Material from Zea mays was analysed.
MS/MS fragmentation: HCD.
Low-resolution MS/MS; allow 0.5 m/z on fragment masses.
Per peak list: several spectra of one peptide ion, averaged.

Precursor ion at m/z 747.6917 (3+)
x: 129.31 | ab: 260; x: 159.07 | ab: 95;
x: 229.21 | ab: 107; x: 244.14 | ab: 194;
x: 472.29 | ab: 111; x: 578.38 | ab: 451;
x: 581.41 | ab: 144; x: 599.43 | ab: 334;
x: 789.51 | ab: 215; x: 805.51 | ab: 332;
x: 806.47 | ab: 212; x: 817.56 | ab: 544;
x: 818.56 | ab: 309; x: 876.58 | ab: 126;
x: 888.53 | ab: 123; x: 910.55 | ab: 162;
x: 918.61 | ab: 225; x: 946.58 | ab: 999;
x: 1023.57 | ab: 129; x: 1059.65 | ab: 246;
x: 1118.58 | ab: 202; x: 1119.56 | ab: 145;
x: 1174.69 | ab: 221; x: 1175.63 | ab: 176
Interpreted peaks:
| m/z | ion |
|---|---|
| 805.51 | y7 |
| 599.43 | b5 |
| 817.56 | b7 +FA |
| 946.58 | b8 +E |
| 1059.65 | b9 +L |
| 1174.69 | b10 +D |
| 229.21 | y2-NH3 |
| 581.41 | b5-H2O |
| 129.31 | a1 |
| 789.51 | a7 |
| 918.61 | a8 |
| 806.47 | y7+i |
| 818.56 | b7+i |
| 1175.63 | b10+i |
Proposed sequence: RIVETFAELDDM(+15.99)NNPSFAR (0.90)
Molecular formula: C96H149N27O33S | Bonds covered: 6 of 18 | Order not fixed by the main ion series: R1-T5, F6-A7, D11-M12, N13-R19